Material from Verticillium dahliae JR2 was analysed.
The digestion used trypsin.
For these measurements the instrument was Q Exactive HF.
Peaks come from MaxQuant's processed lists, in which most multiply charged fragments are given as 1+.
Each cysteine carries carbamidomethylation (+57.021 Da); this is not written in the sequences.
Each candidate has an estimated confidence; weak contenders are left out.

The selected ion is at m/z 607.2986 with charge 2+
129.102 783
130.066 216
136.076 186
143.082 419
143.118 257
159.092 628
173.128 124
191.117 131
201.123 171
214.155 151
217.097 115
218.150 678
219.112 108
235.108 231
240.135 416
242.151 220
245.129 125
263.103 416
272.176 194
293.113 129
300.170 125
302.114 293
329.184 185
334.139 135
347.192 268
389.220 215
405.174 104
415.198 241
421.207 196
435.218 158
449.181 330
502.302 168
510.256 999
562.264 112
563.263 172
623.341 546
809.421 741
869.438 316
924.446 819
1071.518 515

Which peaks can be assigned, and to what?
218.150 [y2 +KA] | 347.192 [y3 +E] | 510.256 [y4 +Y] | 623.341 [y5 +I] | 809.421 [y6 +W] | 924.446 [y7 +D] | 1071.518 [y8 +F] | 143.082 [b2 +AA] | 405.174 [b4 +FD] | 201.123 [y2-NH3] | 329.184 [y3-H2O] | 563.263 [y9-NH3++] | 191.117 [int. AF-CO] | 219.112 [int. AF] | 235.108 [int. FD-CO] | 263.103 [int. FD] | 272.176 [int. WI-CO] | 293.113 [int. YE] | 300.170 [int. WI] | 302.114 [int. DW] | 334.139 [int. AFD] | 415.198 [int. DWI] | 421.207 [int. YEK] | 449.181 [int. FDW] | 562.264 [int. FDWI] | 136.076 [Y immonium] | 159.092 [W immonium]

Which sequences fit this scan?
AAFDWIYEKA - 99%

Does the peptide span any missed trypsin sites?
missed=1; after K9.

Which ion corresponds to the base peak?
m/z: 510.256 | Ion: y4 | Description: the last 4 residues (YEKA), charge 1+

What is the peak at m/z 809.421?
m/z 809.421 corresponds to y6, i.e. the last 6 residues (WIYEKA), charge 1+.